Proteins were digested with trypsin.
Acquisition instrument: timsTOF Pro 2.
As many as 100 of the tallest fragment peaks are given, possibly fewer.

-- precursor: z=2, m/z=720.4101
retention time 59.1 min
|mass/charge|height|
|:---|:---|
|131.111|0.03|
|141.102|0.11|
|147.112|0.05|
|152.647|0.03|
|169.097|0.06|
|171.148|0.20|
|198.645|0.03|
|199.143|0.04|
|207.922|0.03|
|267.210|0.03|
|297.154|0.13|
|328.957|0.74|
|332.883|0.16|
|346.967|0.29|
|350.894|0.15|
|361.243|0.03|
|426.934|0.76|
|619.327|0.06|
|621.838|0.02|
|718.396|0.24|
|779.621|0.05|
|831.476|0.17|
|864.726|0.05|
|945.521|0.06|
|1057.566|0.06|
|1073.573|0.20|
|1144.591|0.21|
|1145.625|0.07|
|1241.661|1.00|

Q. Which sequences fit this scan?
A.
1) VVPAQNLVEETLK: 99%

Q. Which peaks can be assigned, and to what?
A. y1 = 147.112, y3 = 361.243, y5 = 619.327, y6 = 718.396, y7 = 831.476, y8 = 945.521, y9 = 1073.573, y11 = 1241.661, b2 = 199.143, a2 = 171.148, internal PA-CO = 141.102, internal PA = 169.097, internal PAQ = 297.154

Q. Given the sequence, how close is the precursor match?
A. We calculate m/z 720.4088, so the error is +1.7 ppm.

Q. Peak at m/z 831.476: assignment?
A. What appears at m/z 831.476 is y7, namely the last 7 residues (LVEETLK), charge 1+.

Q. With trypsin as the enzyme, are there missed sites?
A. No, none.